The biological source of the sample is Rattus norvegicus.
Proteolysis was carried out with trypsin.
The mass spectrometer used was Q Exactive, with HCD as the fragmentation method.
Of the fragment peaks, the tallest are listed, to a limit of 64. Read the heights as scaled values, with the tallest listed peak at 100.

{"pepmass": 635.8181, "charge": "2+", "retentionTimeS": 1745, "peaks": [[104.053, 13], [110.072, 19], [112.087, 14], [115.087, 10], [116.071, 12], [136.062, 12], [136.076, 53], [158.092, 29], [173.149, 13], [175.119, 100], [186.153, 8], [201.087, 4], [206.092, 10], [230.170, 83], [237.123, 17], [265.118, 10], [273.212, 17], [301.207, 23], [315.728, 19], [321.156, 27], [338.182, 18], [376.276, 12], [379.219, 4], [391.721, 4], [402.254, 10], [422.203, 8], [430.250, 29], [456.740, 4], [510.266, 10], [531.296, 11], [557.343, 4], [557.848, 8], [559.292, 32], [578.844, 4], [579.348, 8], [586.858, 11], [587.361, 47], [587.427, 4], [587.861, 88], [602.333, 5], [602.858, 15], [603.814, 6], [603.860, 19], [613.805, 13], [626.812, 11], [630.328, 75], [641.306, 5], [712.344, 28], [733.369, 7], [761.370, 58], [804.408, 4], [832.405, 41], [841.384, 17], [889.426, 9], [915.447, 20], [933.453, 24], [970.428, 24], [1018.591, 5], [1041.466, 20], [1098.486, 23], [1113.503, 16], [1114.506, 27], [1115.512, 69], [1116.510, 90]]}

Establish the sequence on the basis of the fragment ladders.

The neutral mass of the precursor (m/z 635.8181, 2+) is 1269.622 Da.

Start at 19.018 (water plus a proton) and follow the y series from the C-terminus:
y1 175.119: +156.101 = R
y2 338.182: +163.063 = Y
y4 510.266: +172.084 = a mass that would fit A + T
y5 641.306: +131.040 = M
y6 712.344: +71.038 = A
y7 841.384: +129.040 = E
y8 970.428: +129.044 = E
Spacing between the final y ion and MH+: 300.20 = A with the terminal +229.16

b ions: N-terminus first, starting mass one proton (1.007):
b1 301.207: +300.200 = A with the terminal +229.16
b2 430.250: +129.043 = E
b3 559.292: +129.042 = E
b4 630.328: +71.036 = A
b5 761.370: +131.042 = M
b6 832.405: +71.035 = A
b7 933.453: +101.048 = T
Step from the final b ion to the whole peptide (MH+ - H2O): 319.17 = a mass that would fit R + Y

The peptide comes out as [TMT6plex]-AEEAMATYR, calculated mass 1269.623 Da.

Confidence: 99%
Peak annotations: 175.119 -> y1, 230.170 -> intact tag, 630.328 -> b4, 761.370 -> b5, 136.076 -> imm Y, 832.405 -> b6, 559.292 -> b3, 430.250 -> b2, 158.092 -> y1-NH3, 712.344 -> y6, 321.156 -> y5 2+, 970.428 -> y8, 933.453 -> b7, 301.207 -> b1, 915.447 -> b7-H2O, 338.182 -> y2, 841.384 -> y7, 237.123 -> internal-TY-CO, 273.212 -> a1, 112.087 -> imm R-NH3, 104.053 -> imm M, 531.296 -> a3, 626.812 -> parent-H2O 2+, 402.254 -> a2, 510.266 -> y4, 265.118 -> internal-TY, 422.203 -> y3-NH3, 733.369 -> a5, 602.333 -> a4, 641.306 -> y5, 804.408 -> a6, 201.087 -> internal-EA